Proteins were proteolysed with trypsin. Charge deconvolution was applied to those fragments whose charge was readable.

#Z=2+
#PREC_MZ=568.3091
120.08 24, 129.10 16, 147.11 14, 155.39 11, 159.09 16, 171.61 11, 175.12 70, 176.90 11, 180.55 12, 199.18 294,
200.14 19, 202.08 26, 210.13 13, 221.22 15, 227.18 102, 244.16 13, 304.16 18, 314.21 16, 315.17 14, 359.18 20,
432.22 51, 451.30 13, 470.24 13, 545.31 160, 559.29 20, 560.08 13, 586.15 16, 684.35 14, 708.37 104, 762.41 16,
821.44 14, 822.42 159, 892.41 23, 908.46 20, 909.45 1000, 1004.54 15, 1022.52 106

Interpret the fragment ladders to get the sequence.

Since the precursor at m/z 568.3091 has charge 2+, its neutral mass is 1134.604 Da.

y ladder, read from the C-terminal end, beginning with water plus a proton (19.018):
y1 175.12: +156.10 = R
y2 304.16: +129.04 = E
y3 432.22: +128.06 = Q
y4 545.31: +113.09 = L/I
y5 708.37: +163.06 = Y
y6 822.42: +114.05 = N
y7 909.45: +87.03 = S
y8 1022.52: +113.07 = L/I
Remainder from the last y ion to MH+: 113.09 = L/I

b series from the N-terminal end, starting value H+ (1.007):
b2 227.18: +226.17 = possibly L/I + L/I
b3 314.21: +87.03 = S

With a calculated mass of 1134.603 Da, LLSNYLQER is the matched peptide. These steps cannot tell L from I.

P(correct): 0.99
Peak annotations: 175.12 [y1] | 304.16 [y2] | 432.22 [y3] | 545.31 [y4] | 708.37 [y5] | 822.42 [y6] | 909.45 [y7] | 1022.52 [y8] | 227.18 [b2] | 314.21 [b3] | 892.41 [y7-NH3] | 199.18 [a2] | 202.08 [internal SN] | 315.17 [internal LSN]